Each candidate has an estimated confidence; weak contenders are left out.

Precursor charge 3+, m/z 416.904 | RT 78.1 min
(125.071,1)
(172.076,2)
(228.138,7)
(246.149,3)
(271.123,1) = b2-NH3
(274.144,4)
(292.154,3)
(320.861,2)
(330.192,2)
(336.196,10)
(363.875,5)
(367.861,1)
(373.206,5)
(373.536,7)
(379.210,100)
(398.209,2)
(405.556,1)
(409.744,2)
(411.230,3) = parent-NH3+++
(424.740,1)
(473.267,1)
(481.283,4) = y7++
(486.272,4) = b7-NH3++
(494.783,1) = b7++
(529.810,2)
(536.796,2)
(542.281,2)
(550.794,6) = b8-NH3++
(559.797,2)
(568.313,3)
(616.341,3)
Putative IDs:
1) MRFLRRQEL [90%]
PTMs: none; Formula: C54H93N19O13S; Calculated monoisotopic mass: 1247.6921 Da; Share of listed intensity explained: 9%; Cleavages seen: 2 of 8; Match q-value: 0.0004; Source protein: Serine/threonine-protein kinase 10 (STK10, O94804); Protein positions: 558-566; Taxon: Homo sapiens; Neutral mass: 1247.690 Da

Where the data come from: Derived from Homo sapiens. Cell lysis, HLA class I capture with W6/32 or HLA-DR capture with L243 on Protein A Sepharose, acetic acid elution, MWCO filtration, C18 StageTip desalting; nanoLC-MS/MS on in-house C18 columns, Orbitrap Elite (patients) or Fusion Lumos (cell lines). Conditions of this sample: material: peripheral blood mononuclear cells; clinical group: acute myeloid leukemia; extract: HLA-bound peptides (immunoprecipitation). Proteolytic digestion was not part of the sample preparation. Fragmentation mode: CID.